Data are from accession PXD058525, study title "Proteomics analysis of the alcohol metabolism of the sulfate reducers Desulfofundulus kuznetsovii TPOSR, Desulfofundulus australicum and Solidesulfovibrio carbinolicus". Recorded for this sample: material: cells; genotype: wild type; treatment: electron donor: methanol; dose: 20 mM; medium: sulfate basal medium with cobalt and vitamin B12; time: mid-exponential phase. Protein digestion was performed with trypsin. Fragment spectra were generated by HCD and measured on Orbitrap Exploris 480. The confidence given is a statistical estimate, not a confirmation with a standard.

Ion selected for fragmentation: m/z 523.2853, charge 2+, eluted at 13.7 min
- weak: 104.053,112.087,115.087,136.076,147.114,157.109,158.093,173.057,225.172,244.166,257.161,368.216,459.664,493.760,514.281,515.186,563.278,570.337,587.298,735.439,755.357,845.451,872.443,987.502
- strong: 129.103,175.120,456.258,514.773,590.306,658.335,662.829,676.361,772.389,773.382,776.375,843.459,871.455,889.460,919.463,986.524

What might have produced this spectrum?
RLGEMANVR - 99%

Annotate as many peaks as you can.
{"y1 +R": 175.120, "y5": 590.306, "y7 +GE": 776.375, "y8 +L": 889.460, "b4": 456.258, "b5 +M": 587.298, "b6 +A": 658.335, "b7 +N": 772.389, "b8 +V": 871.455, "y1-H2O": 157.109, "y1-NH3": 158.093, "y2-NH3": 257.161, "y8-NH3": 872.443, "b7-NH3": 755.357, "a8": 843.459, "precursor-H2O++": 514.281, "precursor-NH3++": 514.773, "immonium M": 104.053, "immonium R-NH3": 112.087}

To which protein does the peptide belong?
DegT/DnrJ/EryC1/StrS family aminotransferase (C3Y92_20070, A0A4P6HR03, Solidesulfovibrio carbinolicus), residues 267 to 275.

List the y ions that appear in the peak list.
y1, y5, y7 and y8.